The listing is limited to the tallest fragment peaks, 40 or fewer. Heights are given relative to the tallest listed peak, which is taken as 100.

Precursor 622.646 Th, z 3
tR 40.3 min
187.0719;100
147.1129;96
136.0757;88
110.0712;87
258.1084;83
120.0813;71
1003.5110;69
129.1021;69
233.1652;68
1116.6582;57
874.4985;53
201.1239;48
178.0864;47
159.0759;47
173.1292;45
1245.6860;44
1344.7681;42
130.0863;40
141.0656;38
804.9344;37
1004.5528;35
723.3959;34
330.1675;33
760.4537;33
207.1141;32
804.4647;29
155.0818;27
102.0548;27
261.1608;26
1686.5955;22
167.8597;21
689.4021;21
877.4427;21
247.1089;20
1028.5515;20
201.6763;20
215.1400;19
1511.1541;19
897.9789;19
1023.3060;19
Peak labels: y1 at 147.1129 | y6 at 689.4021 | y9 at 1003.5110 | y13(2+) at 723.3959 | b2 at 187.0719 | b3 at 258.1084 | y1-H2O at 129.1021 | y1-NH3 at 130.0863 | y2-NH3 at 201.1239 | a2 at 159.0759 | internal-TVE at 330.1675 | imm. E at 102.0548 | imm. Y at 136.0757
Top candidate: ADAYTVELENAESRVAK (fairly high, 90%)
Modifications: none
Molecular formula: C79H128N22O30
Calculated monoisotopic mass: 1864.9167 Da
Explained intensity: 44%
Cleavages seen: 6 of 16
Organism: Homo sapiens
Neutral mass: 1864.916 Da

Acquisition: Sample source (organism): Homo sapiens. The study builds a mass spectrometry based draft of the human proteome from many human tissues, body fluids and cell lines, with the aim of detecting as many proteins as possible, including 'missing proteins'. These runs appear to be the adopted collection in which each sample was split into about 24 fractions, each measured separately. The protein sample was treated with trypsin for digestion. Fragmented using HCD.